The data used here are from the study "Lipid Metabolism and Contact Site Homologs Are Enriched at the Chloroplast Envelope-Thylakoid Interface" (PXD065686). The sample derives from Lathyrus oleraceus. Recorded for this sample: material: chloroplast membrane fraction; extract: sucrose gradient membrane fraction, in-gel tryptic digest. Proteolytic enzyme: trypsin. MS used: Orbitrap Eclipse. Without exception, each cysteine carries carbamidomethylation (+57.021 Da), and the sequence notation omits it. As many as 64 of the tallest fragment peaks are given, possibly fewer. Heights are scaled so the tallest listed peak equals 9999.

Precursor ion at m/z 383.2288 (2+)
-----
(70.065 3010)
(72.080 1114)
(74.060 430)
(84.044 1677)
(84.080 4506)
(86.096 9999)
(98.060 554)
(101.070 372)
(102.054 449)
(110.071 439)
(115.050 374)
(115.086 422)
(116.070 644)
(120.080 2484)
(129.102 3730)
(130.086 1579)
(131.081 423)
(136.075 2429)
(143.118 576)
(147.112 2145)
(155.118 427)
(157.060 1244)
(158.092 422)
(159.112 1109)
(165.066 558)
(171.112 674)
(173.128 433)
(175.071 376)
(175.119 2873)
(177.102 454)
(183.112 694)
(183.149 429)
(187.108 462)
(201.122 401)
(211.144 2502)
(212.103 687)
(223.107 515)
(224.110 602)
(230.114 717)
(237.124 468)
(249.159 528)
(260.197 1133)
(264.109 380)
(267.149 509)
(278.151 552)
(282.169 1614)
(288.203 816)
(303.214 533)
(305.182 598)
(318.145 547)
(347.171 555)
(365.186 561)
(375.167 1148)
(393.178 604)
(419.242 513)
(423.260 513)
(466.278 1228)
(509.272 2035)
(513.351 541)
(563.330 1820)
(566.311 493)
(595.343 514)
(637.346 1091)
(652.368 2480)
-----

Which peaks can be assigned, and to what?
y1 +K 147.112
y2 +I 260.197
y3 +Y 423.260
y5 +AT 595.343
y6 +G 652.368
b2 +LG 171.112
y1-H2O 129.102
y1-NH3 130.086
a2 143.118
int GAT-H2O 212.103
int GAT 230.114
int GATY 393.178
imm T 74.060
imm K-NH3 84.080
imm L/I 86.096
imm Y 136.075

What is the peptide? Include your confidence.
LGATYIK
How sure: fairly confident

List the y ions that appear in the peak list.
y1, y2, y3, y5 and y6.

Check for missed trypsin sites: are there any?
No site was missed.